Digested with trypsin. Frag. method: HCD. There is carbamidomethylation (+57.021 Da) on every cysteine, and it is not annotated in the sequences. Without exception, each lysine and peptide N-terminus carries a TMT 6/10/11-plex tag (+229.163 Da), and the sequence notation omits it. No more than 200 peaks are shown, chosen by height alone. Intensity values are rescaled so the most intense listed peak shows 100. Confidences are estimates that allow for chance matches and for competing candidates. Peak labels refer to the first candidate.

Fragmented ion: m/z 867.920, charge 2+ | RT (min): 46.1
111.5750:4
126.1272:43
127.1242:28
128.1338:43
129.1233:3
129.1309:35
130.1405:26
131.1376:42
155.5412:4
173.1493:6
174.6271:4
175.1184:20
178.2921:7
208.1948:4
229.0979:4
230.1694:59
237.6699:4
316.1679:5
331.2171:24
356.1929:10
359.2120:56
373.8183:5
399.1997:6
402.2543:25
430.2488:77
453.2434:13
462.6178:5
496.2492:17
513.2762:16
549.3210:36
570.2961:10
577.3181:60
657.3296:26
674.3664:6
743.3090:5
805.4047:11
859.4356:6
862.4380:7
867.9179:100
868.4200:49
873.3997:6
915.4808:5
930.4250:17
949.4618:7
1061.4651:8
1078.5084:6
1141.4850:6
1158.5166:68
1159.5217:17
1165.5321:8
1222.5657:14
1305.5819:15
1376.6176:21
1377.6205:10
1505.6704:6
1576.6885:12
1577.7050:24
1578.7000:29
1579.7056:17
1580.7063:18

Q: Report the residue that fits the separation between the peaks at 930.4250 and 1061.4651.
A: The spacing of 131.0401 matches methionine (M), whose residue mass is 131.0405.

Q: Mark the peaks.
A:
| m/z | ion |
|---|---|
| 175.1184 | y(1) +R |
| 513.2762 | y(5) |
| 570.2961 | y(6) +G |
| 657.3296 | y(7) +S |
| 873.3997 | y(9) +SE |
| 930.4250 | y(10) +G |
| 1061.4651 | y(11) +M |
| 1158.5166 | y(12) +P |
| 1305.5819 | y(13) +F |
| 1376.6176 | y(14) +A |
| 359.2120 | b(1) +E |
| 430.2488 | b(2) +A |
| 577.3181 | b(3) +F |
| 674.3664 | b(4) +P |
| 805.4047 | b(5) +M |
| 862.4380 | b(6) +G |
| 949.4618 | b(7) +S |
| 1078.5084 | b(8) +E |
| 1165.5321 | b(9) +S |
| 1222.5657 | b(10) +G |
| 399.1997 | y(4)-NH3 |
| 496.2492 | y(5)-NH3 |
| 1141.4850 | y(12)-NH3 |
| 331.2171 | a(1) |
| 402.2543 | a(2) |
| 549.3210 | a(3) |
| 867.9179 | precursor++ |
| 229.0979 | internal-PM |
| 230.1694 | whole tag |
| 126.1272 | reporter |
| 127.1242 | reporter |
| 128.1338 | reporter |
| 129.1309 | reporter |
| 130.1405 | reporter |
| 131.1376 | reporter |
| 868.4200 | precursor++ isotope |
| 1159.5217 | y(12) isotope |
| 1377.6205 | y(14) isotope |

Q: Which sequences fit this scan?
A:
  EAFPMGSESGPPSGR [confident, 99%]